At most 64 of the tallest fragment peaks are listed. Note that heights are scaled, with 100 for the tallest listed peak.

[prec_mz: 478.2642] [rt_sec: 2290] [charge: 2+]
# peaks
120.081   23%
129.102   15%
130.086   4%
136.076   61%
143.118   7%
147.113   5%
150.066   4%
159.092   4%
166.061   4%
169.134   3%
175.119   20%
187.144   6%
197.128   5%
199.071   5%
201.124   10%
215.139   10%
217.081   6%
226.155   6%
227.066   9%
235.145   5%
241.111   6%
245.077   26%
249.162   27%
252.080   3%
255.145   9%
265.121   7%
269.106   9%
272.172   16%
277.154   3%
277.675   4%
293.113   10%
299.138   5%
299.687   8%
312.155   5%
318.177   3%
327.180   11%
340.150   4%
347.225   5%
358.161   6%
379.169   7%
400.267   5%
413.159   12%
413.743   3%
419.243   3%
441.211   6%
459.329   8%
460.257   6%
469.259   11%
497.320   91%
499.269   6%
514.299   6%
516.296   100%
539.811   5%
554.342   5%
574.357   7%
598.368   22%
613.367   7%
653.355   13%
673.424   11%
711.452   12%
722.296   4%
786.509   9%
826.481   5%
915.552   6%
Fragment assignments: 497.320 is y4; 249.162 is y4++; 245.077 is b2; 598.368 is y5; 175.119 is y1; 272.172 is y2; 711.452 is y6; 469.259 is p-H2O++; 255.145 is y2-NH3; 227.066 is b2-H2O; 299.687 is y5++; 358.161 is b3; 217.081 is a2; 347.225 is y6-H2O++; 826.481 is y7; 400.267 is y3; 340.150 is b3-H2O; 413.743 is y7++
Shortlist:
- EDLTPKPR (high)
Theoretical neutral mass: 954.5134 Da
Error: +0.4 ppm
Matched intensity: 38%
Cleavage: one end was not made by the enzyme

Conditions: Recorded for this sample: organism: Metallosphaera javensis; material: whole cells; treatment: none (host monoculture). The proteins were cleaved with trypsin. The instrument in this experiment was Orbitrap Exploris 480; ions were fragmented by HCD.